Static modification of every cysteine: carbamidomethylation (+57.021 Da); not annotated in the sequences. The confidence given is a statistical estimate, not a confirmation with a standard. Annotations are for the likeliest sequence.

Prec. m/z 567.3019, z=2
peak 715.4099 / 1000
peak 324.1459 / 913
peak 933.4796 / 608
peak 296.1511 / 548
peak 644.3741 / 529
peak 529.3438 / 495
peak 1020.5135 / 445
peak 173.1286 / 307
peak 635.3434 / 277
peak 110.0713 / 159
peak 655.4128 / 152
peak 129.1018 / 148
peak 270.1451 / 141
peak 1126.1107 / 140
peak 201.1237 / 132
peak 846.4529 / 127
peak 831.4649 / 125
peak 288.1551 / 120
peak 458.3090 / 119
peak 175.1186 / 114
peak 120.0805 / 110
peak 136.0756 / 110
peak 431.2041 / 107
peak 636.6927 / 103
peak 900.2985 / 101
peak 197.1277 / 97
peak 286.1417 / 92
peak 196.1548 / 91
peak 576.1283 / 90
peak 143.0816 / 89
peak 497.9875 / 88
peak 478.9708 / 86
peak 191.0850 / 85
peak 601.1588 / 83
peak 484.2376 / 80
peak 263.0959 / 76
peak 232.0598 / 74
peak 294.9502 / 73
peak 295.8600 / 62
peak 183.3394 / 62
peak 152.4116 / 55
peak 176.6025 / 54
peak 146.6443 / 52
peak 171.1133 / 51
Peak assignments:
175.1186,y1 +R
458.3090,y4 +VLA
529.3438,y5 +A
644.3741,y6 +D
715.4099,y7 +A
846.4529,y8 +M
933.4796,y9 +S
1020.5135,y10 +S
201.1237,b2 +LS
288.1551,b3 +S
270.1451,b3-18
173.1286,a2
171.1133,int(AV)
286.1417,int(DAV)
Likeliest peptide: LSSMADAVLAR
P(correct): 99%
Alternative assignments: none
Modified residues: none; Monoisotopic mass: 1132.5910 Da; Error: -1.6 ppm; Backbone bonds with an ion: 8 of 10; Observed mass: 1132.589 Da; Residues the ladder does not order: V8-A10

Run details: Organism of origin: Homo sapiens. Which fragmentation method? HCD.